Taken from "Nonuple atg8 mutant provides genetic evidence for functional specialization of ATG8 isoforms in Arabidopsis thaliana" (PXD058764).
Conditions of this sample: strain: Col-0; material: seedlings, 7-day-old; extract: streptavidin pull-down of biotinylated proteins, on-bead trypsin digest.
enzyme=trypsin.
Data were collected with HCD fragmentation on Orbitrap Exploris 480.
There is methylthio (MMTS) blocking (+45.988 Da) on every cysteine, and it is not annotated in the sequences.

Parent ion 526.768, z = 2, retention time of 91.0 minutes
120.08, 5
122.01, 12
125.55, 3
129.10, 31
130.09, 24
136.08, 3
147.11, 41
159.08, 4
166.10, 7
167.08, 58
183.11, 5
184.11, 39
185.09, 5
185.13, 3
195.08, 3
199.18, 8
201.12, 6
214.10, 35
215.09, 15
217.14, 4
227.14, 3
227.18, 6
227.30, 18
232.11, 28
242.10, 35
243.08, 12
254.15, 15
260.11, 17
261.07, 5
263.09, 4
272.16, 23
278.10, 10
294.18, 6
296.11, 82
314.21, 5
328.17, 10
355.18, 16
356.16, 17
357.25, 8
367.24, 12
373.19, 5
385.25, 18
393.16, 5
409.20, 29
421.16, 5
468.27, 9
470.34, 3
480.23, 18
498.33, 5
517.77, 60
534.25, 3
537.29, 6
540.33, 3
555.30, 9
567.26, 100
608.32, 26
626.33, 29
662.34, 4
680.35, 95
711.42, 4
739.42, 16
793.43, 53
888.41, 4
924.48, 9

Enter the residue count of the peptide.
It contains 9 residues.

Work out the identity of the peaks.
- 147.11: y1 +K
- 296.11: y2 +C
- 409.20: y3 +L
- 480.23: y4 +A
- 567.26: y5 +S
- 680.35: y6 +L
- 793.43: y7 +I
- 924.48: y8 +M
- 260.11: b2 +QM
- 373.19: b3 +I
- 129.10: y1-H2O
- 130.09: y1-NH3
- 278.10: y2-H2O
- 662.34: y6-H2O
- 242.10: b2-H2O
- 243.08: b2-NH3
- 355.18: b3-H2O
- 356.16: b3-NH3
- 468.27: b4-H2O
- 555.30: b5-H2O
- 626.33: b6-H2O
- 739.42: b7-H2O
- 888.41: b8-H2O
- 232.11: a2
- 517.77: precursor-H2O++
- 159.08: internal SA
- 183.11: internal LS-H2O
- 185.13: internal AL
- 199.18: internal IL-CO
- 201.12: internal LS
- 227.18: internal IL
- 254.15: internal LSA-H2O
- 263.09: internal LC
- 272.16: internal LSA
- 314.21: internal ILS
- 385.25: internal ILSA
- 421.16: internal SALC

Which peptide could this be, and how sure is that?
QMILSALCK [secure]

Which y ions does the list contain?
y1, y2, y3, y4, y5, y6, y7 and y8.

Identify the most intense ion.
You are looking at y5 at m/z 567.26, which corresponds to the last 5 residues (SALCK), charge 1+.

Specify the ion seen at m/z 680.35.
The signal at m/z 680.35 is annotated y6: the last 6 residues (LSALCK), charge 1+.